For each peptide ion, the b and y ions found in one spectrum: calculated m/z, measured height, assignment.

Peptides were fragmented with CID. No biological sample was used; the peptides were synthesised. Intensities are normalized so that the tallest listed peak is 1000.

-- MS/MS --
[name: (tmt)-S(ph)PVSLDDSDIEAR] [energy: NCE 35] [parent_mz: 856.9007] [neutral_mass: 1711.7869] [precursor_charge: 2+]
246.156[60](y2) 375.199[50](y3)
397.169[450](b1) 488.283[420](y4)
517.243[10](y9^2+) 593.290[170](b3)
603.310[70](y5) 658.820[20](y12^2+)
680.322[10](b4) 690.342[440](y6)
793.406[110](b5) 805.369[400](y7)
908.433[240](b6) 920.396[120](y8)
1023.460[250](b7) 1033.480[150](y9)
1110.492[40](b8) 1120.512[300](y10)
1219.580[20](y11) 1225.519[260](b9)
1316.633[1000](y12) 1338.603[50](b10)
1467.645[110](b11) 1538.682[50](b12)

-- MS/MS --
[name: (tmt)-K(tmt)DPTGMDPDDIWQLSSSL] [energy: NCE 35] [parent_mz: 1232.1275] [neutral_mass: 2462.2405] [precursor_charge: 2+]
506.282[10](y5) 587.428[80](b1)
634.341[20](y6) 702.455[580](b2)
708.366[100](b9^2+) 765.879[290](b10^2+)
820.420[30](y7) 822.421[150](b11^2+)
900.555[60](b4) 915.461[90](b12^2+)
933.504[10](y8) 957.577[30](b5)
979.490[460](b13^2+) 1036.032[150](b14^2+)
1048.531[10](y9) 1079.548[110](b15^2+)
1088.617[70](b6) 1123.064[40](b16^2+)
1166.580[60](b17^2+) 1203.644[1000](b7)
1260.611[130](y11) 1375.638[10](y12)
1415.724[130](b9) 1530.751[150](b10)
1643.835[90](b11) 1761.800[110](y16)
1829.914[50](b12) 1957.973[10](b13)

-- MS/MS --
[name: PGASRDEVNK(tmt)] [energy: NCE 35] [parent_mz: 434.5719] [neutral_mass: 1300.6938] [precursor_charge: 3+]
155.081[20](b2) 226.119[10](b3)
245.663[10](y2^2+) 292.643[70](b6^2+)
313.151[20](b4) 357.164[100](b7^2+)
376.276[70](y1) 406.698[100](b8^2+)
417.232[40](y5^2+) 463.720[60](b9^2+)
490.319[170](y2) 495.283[10](y6^2+)
538.799[100](y7^2+) 574.317[310](y8^2+)
589.387[30](y3) 602.828[1000](y9^2+)
713.321[30](b7) 718.430[20](y4)
812.390[20](b8)

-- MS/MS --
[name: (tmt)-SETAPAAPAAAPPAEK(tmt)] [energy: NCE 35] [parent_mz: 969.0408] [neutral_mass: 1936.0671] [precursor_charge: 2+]
317.202[10](b1) 376.276[70](y1)
446.245[100](b2) 505.318[30](y2)
547.292[160](b3) 576.355[30](y3)
618.330[450](b4) 673.408[80](y4)
715.382[30](b5) 770.461[1000](y5)
786.419[190](b6) 841.498[180](y6)
857.457[680](b7) 912.535[90](y7)
954.509[10](b8) 983.572[20](y8)
1025.547[60](b9) 1080.625[690](y9)
1096.584[170](b10) 1151.662[100](y10)
1167.621[540](b11) 1222.699[20](y11)
1264.673[10](b12) 1319.752[500](y12)
1390.789[50](y13) 1491.837[40](y14)
1561.806[50](b15)

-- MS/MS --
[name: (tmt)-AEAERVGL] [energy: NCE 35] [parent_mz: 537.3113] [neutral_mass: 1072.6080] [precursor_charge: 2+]
189.123[90](y2) 288.192[40](y3)
301.207[170](b1) 393.719[1000](b5^2+)
430.250[550](b2) 443.253[110](b6^2+)
444.293[600](y4) 471.764[220](b7^2+)
501.287[300](b3) 573.336[60](y5)
630.330[770](b4) 644.373[630](y6)
773.415[320](y7)

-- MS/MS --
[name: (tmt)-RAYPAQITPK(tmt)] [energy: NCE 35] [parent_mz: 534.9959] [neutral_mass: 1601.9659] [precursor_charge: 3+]
229.158[10](b2^2+) 237.168[130](y2^2+)
287.692[50](y3^2+) 310.690[20](b3^2+)
359.216[40](b4^2+) 376.276[300](y1)
386.271[30](b1) 394.734[80](b5^2+)
457.308[20](b2) 458.764[880](b6^2+)
473.328[1000](y2) 492.308[30](y7^2+)
515.306[310](b7^2+) 565.830[550](b8^2+)
573.840[20](y8^2+) 574.376[290](y3)
614.356[20](b9^2+) 620.372[30](b3)
687.460[180](y4) 788.462[80](b5)
815.519[20](y5) 916.520[170](b6)
1029.604[40](b7) 1130.652[40](b8)

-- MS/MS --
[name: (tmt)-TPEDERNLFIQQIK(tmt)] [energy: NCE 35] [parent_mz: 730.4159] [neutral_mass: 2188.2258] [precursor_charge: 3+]
331.218[110](b1) 376.276[110](y1)
479.246[30](b6^2+) 489.360[80](y2)
536.267[30](b7^2+) 557.313[50](b3)
592.809[10](b8^2+) 617.418[60](y3)
666.343[50](b9^2+) 672.340[740](b4)
694.932[150](y9^2+) 722.885[40](b10^2+)
745.477[60](y4) 759.454[1000](y10^2+)
786.915[50](b11^2+) 801.383[40](b5)
816.967[100](y11^2+) 850.944[100](b12^2+)
858.561[60](y5) 907.486[50](b13^2+)
930.015[590](y13^2+) 1005.629[30](y6)
1118.714[20](y7) 1232.756[20](y8)

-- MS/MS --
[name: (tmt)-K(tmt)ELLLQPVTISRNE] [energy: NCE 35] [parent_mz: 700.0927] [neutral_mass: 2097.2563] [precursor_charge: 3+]
358.739[110](b2^2+) 415.281[120](b3^2+)
458.248[100](y8^2+) 471.823[230](b4^2+)
505.237[40](y4) 528.365[350](b5^2+)
578.820[170](y10^2+) 587.428[20](b1)
592.394[1000](b6^2+) 618.321[40](y5)
640.921[30](b7^2+) 690.455[20](b8^2+)
716.471[10](b2) 719.368[130](y6)
740.979[30](b9^2+) 818.437[50](y7)
829.555[20](b3) 841.037[10](b11^2+)
915.489[620](y8) 919.087[10](b12^2+)
942.639[50](b4) 1043.548[60](y9)
1055.723[70](b5) 1156.632[50](y10)
1183.781[60](b6) 1269.716[10](y11)

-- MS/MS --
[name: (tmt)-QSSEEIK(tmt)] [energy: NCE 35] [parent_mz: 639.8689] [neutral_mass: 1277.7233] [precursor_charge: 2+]
358.229[290](b1) 376.276[620](y1)
417.742[130](y5^2+) 445.261[180](b2)
461.258[20](y6^2+) 489.360[540](y2)
532.293[140](b3) 618.402[630](y3)
661.335[400](b4) 747.445[210](y4)
790.378[580](b5) 834.477[330](y5)
903.462[620](b6) 921.509[1000](y6)